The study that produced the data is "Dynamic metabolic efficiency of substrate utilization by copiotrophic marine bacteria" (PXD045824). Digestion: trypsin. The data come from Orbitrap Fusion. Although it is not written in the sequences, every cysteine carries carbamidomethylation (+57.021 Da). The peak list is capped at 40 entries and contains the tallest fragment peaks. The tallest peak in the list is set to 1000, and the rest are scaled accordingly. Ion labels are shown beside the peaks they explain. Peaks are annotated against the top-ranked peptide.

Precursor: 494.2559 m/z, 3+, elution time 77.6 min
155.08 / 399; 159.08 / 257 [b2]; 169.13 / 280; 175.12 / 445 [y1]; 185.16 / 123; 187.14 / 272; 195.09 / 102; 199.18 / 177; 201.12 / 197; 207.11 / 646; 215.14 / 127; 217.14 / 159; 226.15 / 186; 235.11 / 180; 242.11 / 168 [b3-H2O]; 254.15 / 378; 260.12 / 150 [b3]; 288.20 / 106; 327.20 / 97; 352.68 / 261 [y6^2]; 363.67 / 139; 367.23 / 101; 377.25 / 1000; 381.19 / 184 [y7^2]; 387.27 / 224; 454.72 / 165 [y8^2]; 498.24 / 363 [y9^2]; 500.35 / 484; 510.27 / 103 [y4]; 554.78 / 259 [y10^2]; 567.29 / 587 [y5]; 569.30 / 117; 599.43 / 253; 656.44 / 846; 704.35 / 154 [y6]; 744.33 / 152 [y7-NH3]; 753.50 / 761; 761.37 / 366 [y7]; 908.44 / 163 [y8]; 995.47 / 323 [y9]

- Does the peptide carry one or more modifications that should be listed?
  The answer is no.

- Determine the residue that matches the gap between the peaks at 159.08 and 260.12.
  Difference 101.04, in line with threonine (T) (residue mass 101.05).

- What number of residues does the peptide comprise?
  The peptide has 14 residues.

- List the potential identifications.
  TGTLLSFGHGYTAR (confident, 99%)
Likely co-fragmented peptide: YAPGVLVIR (2+), giving b2 235.11, y2 288.20, y3 387.27, y4 500.35, y5 599.43, y6 656.44, y7 753.50